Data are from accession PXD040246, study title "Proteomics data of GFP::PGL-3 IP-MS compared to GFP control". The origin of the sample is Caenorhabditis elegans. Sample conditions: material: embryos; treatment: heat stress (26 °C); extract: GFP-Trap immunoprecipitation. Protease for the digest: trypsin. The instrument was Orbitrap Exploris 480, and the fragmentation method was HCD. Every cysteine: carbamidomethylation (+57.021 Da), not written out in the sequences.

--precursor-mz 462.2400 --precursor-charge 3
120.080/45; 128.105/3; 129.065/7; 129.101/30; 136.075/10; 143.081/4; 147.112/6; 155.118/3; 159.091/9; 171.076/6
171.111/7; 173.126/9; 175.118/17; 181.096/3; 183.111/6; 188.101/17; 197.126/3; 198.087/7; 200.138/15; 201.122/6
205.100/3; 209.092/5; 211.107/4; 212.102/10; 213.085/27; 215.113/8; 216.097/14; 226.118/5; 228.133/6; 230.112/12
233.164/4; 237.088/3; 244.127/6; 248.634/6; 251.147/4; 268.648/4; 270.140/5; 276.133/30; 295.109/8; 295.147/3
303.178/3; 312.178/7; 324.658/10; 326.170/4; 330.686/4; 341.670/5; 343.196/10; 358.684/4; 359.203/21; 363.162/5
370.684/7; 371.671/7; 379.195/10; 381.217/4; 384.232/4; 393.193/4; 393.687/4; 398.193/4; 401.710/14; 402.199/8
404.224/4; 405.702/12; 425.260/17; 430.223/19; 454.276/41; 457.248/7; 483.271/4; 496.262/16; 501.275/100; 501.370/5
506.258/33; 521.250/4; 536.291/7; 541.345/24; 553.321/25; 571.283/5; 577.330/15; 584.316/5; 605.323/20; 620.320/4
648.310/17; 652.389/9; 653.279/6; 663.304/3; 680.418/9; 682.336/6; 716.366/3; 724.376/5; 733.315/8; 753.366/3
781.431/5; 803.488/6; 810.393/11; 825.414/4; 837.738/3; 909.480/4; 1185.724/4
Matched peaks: 175.118 y(1), 226.118 b(2)-H2O, 244.127 b(2), 268.648 y(4)-NH3++, 295.147 y(2)-NH3, 312.178 y(2), 425.260 y(3), 536.291 y(4)-NH3, 553.321 y(4), 571.283 y(9)++, 652.389 y(5), 733.315 b(6), 781.431 y(6), 909.480 y(7)
Candidates, best first:
- DKMTQEVQIHR	highly likely
Calculated monoisotopic mass: 1383.6929 Da
Mass error: +3.8 ppm
Explained intensity: 12%
Bond coverage: 8 of 10
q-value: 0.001
Protein: Serine/threonine-protein kinase plk-1 (plk-1, P34331)
Protein positions: 81-91
Taxon: Caenorhabditis elegans
Measured neutral mass: 1383.698 Da
Order not fixed by the main ion series: D1-K2, M3-T4